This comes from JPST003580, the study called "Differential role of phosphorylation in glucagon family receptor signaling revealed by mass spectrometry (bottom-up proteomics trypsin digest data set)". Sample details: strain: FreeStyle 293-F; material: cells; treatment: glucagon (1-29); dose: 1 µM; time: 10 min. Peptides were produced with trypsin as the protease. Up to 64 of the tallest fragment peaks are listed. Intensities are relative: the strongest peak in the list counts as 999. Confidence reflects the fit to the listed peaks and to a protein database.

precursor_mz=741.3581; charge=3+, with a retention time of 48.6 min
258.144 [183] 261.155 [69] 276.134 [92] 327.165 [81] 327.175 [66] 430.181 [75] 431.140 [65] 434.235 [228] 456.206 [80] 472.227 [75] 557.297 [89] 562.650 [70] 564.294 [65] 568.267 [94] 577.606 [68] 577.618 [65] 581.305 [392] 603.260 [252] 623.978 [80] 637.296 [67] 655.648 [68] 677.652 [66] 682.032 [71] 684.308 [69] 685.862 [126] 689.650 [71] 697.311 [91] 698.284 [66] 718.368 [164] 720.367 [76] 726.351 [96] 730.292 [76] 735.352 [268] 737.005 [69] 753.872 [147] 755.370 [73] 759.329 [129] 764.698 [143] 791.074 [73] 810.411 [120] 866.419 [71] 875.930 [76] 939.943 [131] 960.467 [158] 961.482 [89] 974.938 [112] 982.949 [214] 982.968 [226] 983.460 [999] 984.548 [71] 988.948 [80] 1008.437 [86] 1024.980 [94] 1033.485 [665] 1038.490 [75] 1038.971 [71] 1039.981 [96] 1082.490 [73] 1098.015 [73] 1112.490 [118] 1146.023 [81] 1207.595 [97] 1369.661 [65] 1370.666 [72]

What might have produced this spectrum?
(+57.02)-VTSEELHYFVQNHFTSAR
P(correct): 85%

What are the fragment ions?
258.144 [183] [b2] 261.155 [69] [?] 276.134 [92] [?] 327.165 [81] [b3-H2O] 327.175 [66] [?] 430.181 [75] [?] 431.140 [65] [?] 434.235 [228] [y4] 456.206 [80] [b4-H2O] 472.227 [75] [y8-NH3^2] 557.297 [89] [?] 562.650 [70] [?] 564.294 [65] [?] 568.267 [94] [?] 577.606 [68] [?] 577.618 [65] [?] 581.305 [392] [y5] 603.260 [252] [b5] 623.978 [80] [?] 637.296 [67] [?] 655.648 [68] [y16^3] 677.652 [66] [?] 682.032 [71] [?] 684.308 [69] [?] 685.862 [126] [?] 689.650 [71] [?] 697.311 [91] [?] 698.284 [66] [?] 718.368 [164] [y6] 720.367 [76] [?] 726.351 [96] [?] 730.292 [76] [?] 735.352 [268] [parent-H2O^3] 737.005 [69] [?] 753.872 [147] [y12^2] 755.370 [73] [?] 759.329 [129] [?] 764.698 [143] [?] 791.074 [73] [?] 810.411 [120] [y13^2] 866.419 [71] [y14-NH3^2] 875.930 [76] [?] 939.943 [131] [?] 960.467 [158] [y8] 961.482 [89] [?] 974.938 [112] [?] 982.949 [214] [?] 982.968 [226] [y16^2] 983.460 [999] [?] 984.548 [71] [?] 988.948 [80] [b16^2] 1008.437 [86] [?] 1024.980 [94] [y17-NH3^2] 1033.485 [665] [y17^2] 1038.490 [75] [?] 1038.971 [71] [?] 1039.981 [96] [?] 1082.490 [73] [?] 1098.015 [73] [?] 1112.490 [118] [?] 1146.023 [81] [?] 1207.595 [97] [?] 1369.661 [65] [y11] 1370.666 [72] [y11 M+1]